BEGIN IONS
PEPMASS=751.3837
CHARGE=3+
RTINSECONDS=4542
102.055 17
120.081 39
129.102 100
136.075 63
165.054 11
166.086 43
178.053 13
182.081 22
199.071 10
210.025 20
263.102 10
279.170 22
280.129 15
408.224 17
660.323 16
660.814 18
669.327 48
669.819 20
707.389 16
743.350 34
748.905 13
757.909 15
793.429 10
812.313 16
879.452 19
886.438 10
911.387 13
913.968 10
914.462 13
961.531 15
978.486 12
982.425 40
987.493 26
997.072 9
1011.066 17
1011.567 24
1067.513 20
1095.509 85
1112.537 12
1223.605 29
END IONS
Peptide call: VTSKKNGQLAASVETAGDSELF [90%]
Error: -1.7 ppm
Intensity explained: 26%
Cleavages seen: 6 of 21
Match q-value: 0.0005
Protein: Fascin (FSCN1, Q16658)
Residues: 355-376
Protein's organism: Homo sapiens
Stretches of unproven order: V1-E14, G17-D18, S19-E20
Ion assignments: y1 166.086; y2 279.170; b14^2+ 707.389; b15^2+ 757.909; b16^2+ 793.429; b18^2+ 879.452; b20^2+ 987.493; b15-18^2+ 748.905; b19-18^2+ 913.968; b19-17^2+ 914.462; b20-18^2+ 978.486; imm(E) 102.055; imm(F) 120.081
Likely also present: YFDRDDVALKNF (2+), giving y2 280.129; y3 408.224; b7 911.387; b8 982.425; b9 1095.509; b10 1223.605

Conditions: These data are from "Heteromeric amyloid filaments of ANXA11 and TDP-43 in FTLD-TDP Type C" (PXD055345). Biological source: Homo sapiens. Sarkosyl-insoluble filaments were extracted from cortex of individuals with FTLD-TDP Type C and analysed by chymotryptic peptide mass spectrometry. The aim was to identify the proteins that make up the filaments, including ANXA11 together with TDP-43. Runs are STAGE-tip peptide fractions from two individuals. Recorded for this sample: material: prefrontal cortex, sarkosyl-insoluble filament extract; clinical group: FTLD-TDP type C; extract: sarkosyl-insoluble, chymotrypsin digest; fraction: 4. Proteolysis was carried out with chymotrypsin. Peptides were fragmented with HCD and the spectra were recorded on Q Exactive Plus.